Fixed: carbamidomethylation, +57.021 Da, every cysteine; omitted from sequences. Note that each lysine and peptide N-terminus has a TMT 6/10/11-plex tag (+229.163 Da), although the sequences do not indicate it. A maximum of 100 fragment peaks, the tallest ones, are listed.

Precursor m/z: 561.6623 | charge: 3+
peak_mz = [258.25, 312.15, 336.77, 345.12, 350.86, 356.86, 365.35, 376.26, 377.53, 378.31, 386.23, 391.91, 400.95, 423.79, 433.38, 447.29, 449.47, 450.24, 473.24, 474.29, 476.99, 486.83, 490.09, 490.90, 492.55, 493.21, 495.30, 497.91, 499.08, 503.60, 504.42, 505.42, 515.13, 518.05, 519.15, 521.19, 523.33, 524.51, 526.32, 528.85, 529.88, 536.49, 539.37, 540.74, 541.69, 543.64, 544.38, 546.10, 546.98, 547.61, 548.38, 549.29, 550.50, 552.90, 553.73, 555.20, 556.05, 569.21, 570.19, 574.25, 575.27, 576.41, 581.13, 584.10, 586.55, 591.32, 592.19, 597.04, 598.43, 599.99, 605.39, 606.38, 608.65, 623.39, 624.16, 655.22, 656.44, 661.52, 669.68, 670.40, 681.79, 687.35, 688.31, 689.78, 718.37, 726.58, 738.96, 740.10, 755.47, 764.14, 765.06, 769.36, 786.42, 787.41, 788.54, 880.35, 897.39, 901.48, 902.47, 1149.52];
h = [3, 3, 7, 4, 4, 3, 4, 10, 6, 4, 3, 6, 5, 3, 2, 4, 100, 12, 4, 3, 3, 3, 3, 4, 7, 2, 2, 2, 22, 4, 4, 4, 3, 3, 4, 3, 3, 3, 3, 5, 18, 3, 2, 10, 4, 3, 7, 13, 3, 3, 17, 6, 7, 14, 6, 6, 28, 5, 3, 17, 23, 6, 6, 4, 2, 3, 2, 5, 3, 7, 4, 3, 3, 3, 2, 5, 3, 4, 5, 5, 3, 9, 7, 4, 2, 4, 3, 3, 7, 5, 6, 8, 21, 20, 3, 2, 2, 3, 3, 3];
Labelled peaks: {"y3": 345.12, "b1": 386.23, "b6^2": 449.47, "y4": 473.24, "b7^2": 499.08, "y10-NH3^2 or y10-H2O^2": 540.74, "y5": 574.25, "y6": 687.35, "y7-NH3": 769.36, "y7": 786.42, "b6": 897.39, "y8": 901.48}
Peptide call: REAPVDVLTQIGR
ID confidence: 99%
PTMs: only the fixed ones; Molecular formula: C70[13C]4H128N21[15N]O22; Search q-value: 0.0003; Taxon: Homo sapiens; Neutral mass: 1681.965 Da; Order taken from the database: E2-V5, I11-R13

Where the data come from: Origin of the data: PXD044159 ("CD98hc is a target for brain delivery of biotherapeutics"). This one is from Homo sapiens. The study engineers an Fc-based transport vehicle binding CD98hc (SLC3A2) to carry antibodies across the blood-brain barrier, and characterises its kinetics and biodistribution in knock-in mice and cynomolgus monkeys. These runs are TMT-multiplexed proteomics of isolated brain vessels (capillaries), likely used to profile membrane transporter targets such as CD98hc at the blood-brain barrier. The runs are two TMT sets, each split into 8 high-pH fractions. Protein digestion was performed with trypsin. Spectra were recorded on Orbitrap Fusion using CID fragmentation. Low-resolution MS/MS; allow 0.5 m/z on fragment masses.